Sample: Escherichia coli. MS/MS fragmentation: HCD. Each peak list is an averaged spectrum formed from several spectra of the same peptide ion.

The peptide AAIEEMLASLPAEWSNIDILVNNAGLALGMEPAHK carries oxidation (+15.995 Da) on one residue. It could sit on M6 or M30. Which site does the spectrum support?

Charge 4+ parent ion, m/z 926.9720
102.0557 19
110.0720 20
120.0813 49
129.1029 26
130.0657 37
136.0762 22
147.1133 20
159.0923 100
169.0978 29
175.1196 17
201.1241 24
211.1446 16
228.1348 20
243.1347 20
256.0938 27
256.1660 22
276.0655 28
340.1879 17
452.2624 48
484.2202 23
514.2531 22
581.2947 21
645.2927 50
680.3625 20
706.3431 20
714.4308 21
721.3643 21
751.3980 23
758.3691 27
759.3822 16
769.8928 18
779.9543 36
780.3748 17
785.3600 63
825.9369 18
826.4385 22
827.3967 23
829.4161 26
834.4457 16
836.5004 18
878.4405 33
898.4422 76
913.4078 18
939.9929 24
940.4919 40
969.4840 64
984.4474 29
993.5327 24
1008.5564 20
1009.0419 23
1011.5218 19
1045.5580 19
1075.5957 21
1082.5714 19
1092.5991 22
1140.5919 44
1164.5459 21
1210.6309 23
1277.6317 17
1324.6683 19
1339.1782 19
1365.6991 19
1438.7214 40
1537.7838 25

AAIEEMLASLPAEWSNIDILVNNAGLALGM(+15.99)EPAHK, with M30 as the site. Fits M30, not M6: y7 at 785.3600, y8 at 898.4422 and y9 at 969.4840.

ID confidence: 0.99
Matched peaks: 147.1133 y1 +K; 452.2624 y4 +PAH; 785.3600 y7 +GM(+15.99)E; 898.4422 y8 +L; 969.4840 y9 +A; 1082.5714 y10 +L; 1210.6309 y12 +AG; 1324.6683 y13 +N; 1438.7214 y14 +N; 1537.7838 y15 +V; 825.9369 y16++ +L; 939.9929 y18++ +DI; 256.1660 b3 +AAI; 514.2531 b5 +EE; 645.2927 b6 +M; 758.3691 b7 +L; 829.4161 b8 +A; 129.1029 y1-H2O; 721.3643 y7-CH4SO; 834.4457 y8-CH4SO; 1075.5957 y11-CH4SO; 1011.5218 b10-H2O; 169.0978 int PA; 201.1241 int SL; 211.1446 int LP; 228.1348 int NI; 243.1347 int IE; 484.2202 int PAEW; 102.0557 Imm-E; 110.0720 Imm-H; 159.0923 Imm-W; 759.3822 b7 isotope; 826.4385 y16++ isotope; 940.4919 y18++ isotope